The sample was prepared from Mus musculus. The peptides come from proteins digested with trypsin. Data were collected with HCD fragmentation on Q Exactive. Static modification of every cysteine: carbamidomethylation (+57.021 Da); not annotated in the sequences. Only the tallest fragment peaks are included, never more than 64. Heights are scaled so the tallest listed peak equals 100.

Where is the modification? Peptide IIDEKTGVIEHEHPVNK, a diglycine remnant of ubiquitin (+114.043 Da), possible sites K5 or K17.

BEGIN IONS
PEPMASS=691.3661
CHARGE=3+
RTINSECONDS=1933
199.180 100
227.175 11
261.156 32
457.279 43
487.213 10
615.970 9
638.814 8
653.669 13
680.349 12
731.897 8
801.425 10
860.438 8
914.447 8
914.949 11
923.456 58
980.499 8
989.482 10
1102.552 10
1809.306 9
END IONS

The site turns out to be K5: IIDEK[GG]TGVIEHEHPVNK. When tested against y4 at 457.279, y12++ at 680.349 and y8 at 989.482, the placement at K5 holds and the placement at K17 does not.

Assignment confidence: 99%
Fragment ions: y2 (261.156), y4 (457.279), y7 (860.438), y8 (989.482), y9 (1102.552), y12++ (680.349), y13++ (801.425), y15++ (923.456), y15+++ (615.970), y16+++ (653.669), b2 (227.175), y15-H2O++ (914.447), y15-NH3++ (914.949), a2 (199.180), internal DEK[GG] (487.213)